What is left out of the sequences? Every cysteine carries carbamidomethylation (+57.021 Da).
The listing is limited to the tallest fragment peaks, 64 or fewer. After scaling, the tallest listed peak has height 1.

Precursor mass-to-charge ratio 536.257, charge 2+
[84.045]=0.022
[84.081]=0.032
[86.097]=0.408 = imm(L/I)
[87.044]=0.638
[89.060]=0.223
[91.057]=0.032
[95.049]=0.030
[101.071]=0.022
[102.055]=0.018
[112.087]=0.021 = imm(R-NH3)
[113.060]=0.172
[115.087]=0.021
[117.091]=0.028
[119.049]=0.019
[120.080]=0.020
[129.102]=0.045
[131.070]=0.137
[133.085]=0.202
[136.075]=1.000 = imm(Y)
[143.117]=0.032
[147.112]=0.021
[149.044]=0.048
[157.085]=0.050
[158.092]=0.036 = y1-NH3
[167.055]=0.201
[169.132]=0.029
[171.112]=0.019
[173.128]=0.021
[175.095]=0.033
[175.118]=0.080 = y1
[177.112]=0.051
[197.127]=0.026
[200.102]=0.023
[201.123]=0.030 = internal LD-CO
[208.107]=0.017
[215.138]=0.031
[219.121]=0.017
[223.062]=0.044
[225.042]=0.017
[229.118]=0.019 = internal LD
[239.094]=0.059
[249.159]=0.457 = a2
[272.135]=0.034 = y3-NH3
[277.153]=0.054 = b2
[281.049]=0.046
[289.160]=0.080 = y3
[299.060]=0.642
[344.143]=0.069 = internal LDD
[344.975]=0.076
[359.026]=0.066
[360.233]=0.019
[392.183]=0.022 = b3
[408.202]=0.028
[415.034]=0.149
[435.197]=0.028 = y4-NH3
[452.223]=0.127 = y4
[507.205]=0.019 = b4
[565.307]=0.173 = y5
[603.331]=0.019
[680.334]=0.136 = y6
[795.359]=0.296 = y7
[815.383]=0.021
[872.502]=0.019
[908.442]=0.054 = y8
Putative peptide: YLDDLYGGR
Confidence: 99%
Backbone bonds with an ion: 7 of 8
Observed mass: 1070.499 Da
Order not fixed by the main ion series: none

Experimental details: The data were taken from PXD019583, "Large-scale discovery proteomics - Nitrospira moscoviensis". organism=Nitrospira moscoviensis. Experimental condition: run type: fraction series; strain: M-1; genome: NZ_CP011801.1; material: cells; medium: NOB mineral salts medium with nitrite; setting: membrane bioreactor, steady state; extract: soluble protein fraction, high pH reversed-phase fractionated; fraction: high pH fraction 3. The proteins underwent trypsin digestion. The mass spectrometer used for acquisition was Q Exactive.